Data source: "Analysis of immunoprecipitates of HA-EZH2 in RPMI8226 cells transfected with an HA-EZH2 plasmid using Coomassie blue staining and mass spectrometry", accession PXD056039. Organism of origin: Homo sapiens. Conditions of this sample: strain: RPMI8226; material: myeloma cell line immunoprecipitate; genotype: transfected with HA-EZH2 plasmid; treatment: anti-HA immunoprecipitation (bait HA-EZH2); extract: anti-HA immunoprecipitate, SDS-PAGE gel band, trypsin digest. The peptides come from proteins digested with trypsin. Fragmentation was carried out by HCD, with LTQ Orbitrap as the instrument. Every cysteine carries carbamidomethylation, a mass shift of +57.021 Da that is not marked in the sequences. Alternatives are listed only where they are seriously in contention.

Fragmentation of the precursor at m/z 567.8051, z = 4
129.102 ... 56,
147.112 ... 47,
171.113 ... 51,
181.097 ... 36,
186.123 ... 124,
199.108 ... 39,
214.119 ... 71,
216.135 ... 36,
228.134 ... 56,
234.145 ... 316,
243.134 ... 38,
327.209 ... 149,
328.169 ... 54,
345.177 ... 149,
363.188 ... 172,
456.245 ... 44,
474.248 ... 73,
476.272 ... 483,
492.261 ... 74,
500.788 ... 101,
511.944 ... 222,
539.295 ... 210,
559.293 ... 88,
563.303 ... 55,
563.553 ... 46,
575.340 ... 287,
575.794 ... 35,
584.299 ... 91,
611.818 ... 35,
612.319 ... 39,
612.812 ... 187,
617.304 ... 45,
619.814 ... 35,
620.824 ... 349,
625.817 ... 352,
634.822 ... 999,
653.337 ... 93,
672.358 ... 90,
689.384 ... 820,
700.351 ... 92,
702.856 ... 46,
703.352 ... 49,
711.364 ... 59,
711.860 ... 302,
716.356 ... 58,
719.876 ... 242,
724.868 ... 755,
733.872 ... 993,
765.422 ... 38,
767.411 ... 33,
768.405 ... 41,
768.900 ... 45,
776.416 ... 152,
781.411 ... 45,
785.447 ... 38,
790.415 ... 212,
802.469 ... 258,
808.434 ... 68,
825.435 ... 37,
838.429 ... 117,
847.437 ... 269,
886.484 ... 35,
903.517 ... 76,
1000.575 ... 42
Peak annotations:
y1 147.112
y2 234.145
y3 363.188
y4 476.272
y5 575.340
y6 689.384
y7 802.469
y8 903.517
y9 1000.575
y9^2 500.788
y15^2 808.434
b5 539.295
b6 653.337
b9^2 492.261
b11^2 584.299
b12^2 634.822
b14^2 733.872
b15^2 790.415
b16^2 847.437
y1-18 129.102
y2-18 216.135
y3-18 345.177
y6-17 672.358
y7-17 785.447
y8-17 886.484
b12-18^2 625.817
b14-18^2 724.868
b15-18^2 781.411
b16-18^2 838.429
prec-18^4 563.303
prec-17^4 563.553
internal TP-28 171.113
internal TP-18 181.097
internal NV-28 186.123
internal TP 199.108
internal NV 214.119
internal IN 228.134
internal LE 243.134
internal NVLE 456.245
Suggested sequence: GRLPN[Deamidated]NSSRPSTPTINVLESK
Confidence: good, 90%
Formula: C95H162N30O34
Theoretical neutral mass: 2267.1870 Da
Intensity explained: 76%
Bonds covered: 13 of 20
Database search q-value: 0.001
Protein match: Histone-lysine N-methyltransferase EZH2 (EZH2, Q15910)
Location: 356-376
Protein's organism: Homo sapiens
Order not fixed by the main ion series: G1-N5, S7-R9, P10-S11